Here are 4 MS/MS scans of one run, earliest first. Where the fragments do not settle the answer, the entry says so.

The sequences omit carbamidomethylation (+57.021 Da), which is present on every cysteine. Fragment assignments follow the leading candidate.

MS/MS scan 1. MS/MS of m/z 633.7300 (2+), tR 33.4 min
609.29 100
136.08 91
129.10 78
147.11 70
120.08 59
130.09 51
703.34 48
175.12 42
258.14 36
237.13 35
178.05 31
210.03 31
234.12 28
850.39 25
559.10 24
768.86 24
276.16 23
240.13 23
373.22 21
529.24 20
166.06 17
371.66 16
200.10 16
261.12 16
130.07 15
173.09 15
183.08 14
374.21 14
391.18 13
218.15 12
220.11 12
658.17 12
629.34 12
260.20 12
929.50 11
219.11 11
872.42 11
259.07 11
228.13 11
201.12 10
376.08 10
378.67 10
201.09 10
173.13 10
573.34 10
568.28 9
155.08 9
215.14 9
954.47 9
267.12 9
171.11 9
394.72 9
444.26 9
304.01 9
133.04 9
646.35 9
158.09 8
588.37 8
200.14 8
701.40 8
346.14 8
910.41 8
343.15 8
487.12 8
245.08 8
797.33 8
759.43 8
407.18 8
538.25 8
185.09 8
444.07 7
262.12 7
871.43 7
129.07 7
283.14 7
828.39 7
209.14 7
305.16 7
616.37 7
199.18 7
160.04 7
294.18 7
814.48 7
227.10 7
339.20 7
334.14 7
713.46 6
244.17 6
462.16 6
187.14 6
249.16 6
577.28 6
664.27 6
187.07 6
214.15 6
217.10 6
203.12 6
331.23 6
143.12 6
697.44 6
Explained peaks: 147.11 (y1), 276.16 (y2), 391.18 (y3), 538.25 (y4), 609.29 (y5), 262.12 (b2), 444.07 (b3), 559.10 (b4), 658.17 (b5), 129.10 (y1-H2O), 130.09 (y1-NH3), 258.14 (y2-H2O), 234.12 (a2), 334.14 (internal AFD), 120.08 (F immonium)
Match: NFEDVAFDEK with an iron(III) ion in place of three protons (+52.911 Da) (unlocalised)
Certainty: strong

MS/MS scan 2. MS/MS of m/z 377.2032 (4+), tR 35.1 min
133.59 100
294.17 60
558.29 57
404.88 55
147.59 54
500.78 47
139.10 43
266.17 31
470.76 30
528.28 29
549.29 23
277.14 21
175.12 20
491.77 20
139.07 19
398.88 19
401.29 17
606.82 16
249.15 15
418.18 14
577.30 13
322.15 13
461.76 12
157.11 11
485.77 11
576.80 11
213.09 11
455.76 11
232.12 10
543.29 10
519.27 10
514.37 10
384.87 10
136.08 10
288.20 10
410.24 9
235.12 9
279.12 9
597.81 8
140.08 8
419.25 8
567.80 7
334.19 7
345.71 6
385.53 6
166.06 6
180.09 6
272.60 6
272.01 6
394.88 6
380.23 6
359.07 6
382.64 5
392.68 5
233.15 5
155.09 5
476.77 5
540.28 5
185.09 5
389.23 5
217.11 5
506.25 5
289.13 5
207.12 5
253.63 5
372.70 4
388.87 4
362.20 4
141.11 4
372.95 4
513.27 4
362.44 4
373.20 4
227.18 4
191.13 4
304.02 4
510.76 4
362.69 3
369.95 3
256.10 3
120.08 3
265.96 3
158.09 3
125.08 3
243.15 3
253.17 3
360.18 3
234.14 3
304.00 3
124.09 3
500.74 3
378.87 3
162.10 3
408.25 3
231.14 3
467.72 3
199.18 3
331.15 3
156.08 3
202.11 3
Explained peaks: none made
Match: no confident match

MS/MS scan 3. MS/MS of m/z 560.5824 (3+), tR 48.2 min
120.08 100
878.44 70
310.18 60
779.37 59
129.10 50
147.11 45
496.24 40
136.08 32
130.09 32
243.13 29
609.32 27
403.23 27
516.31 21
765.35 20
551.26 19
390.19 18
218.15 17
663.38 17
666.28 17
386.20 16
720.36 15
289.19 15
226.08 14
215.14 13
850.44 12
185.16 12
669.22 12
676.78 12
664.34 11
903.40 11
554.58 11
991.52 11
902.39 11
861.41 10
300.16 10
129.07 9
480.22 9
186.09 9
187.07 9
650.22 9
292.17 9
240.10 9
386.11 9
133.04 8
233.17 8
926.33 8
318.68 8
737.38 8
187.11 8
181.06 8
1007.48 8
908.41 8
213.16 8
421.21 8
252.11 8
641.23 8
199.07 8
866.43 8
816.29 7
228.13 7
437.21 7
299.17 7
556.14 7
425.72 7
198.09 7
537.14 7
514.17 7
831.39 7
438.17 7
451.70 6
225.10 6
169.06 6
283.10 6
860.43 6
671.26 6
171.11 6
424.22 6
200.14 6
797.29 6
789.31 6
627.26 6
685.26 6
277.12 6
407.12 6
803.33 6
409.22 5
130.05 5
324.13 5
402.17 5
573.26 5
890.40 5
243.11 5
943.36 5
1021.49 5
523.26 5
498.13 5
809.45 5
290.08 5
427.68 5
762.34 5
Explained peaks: 147.11 (y1), 310.18 (y2), 496.24 (y4), 609.32 (y5), 737.38 (y6), 866.43 (y7), 243.11 (b2), 943.36 (b7), 129.10 (y1-H2O), 130.09 (y1-NH3), 292.17 (y2-H2O), 421.21 (y3-H2O), 720.36 (y6-NH3), 225.10 (b2-H2O), 226.08 (b2-NH3), 386.11 (b3-NH3), 537.14 (b4-NH3), 650.22 (b5-NH3), 797.29 (b6-NH3), 926.33 (b7-NH3), 554.58 (precursor-H2O+++), 299.17 (internal QLG), 300.16 (internal LGE), 120.08 (F immonium), 133.04 (C(cam) immonium), 136.08 (Y immonium)
Match: QNCELFEQLGEYK plus a sodium ion in place of a proton (+21.982 Da), site not determined
Certainty: strong

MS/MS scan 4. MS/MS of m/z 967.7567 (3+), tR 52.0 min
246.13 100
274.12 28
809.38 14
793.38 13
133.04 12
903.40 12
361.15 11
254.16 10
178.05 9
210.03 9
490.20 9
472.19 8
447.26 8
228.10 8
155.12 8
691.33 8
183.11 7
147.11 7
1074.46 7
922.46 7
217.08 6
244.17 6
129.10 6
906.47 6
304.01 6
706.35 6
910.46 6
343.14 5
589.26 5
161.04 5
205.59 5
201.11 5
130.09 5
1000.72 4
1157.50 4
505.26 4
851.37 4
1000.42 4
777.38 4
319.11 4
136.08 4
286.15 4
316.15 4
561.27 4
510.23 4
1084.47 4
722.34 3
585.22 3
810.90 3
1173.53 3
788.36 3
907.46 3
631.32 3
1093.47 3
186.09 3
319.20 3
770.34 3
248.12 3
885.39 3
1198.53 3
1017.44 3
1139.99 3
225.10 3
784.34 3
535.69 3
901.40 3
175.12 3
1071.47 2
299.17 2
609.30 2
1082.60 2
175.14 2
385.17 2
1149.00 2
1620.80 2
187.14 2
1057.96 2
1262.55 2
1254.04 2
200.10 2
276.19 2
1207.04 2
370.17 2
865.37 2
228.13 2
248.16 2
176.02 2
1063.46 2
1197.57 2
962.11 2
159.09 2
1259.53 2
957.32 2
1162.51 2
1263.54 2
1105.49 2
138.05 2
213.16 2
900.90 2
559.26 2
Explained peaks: none made
Match: unknown

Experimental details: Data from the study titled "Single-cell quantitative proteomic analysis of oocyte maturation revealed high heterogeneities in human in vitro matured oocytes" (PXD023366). Sampled organism(s): Homo sapiens. Single-cell label-free proteomics compared human oocytes at the germinal vesicle (immature) stage with metaphase II oocytes matured in vitro or in vivo, to describe protein changes during maturation and heterogeneity of in vitro matured oocytes. Several oocytes were often taken from the same donor. Sample details: material: oocyte (single cell); time: metaphase II; treatment: in vivo maturation. Digestion of the proteins employed trypsin. Acquisition: HCD on Q Exactive HF.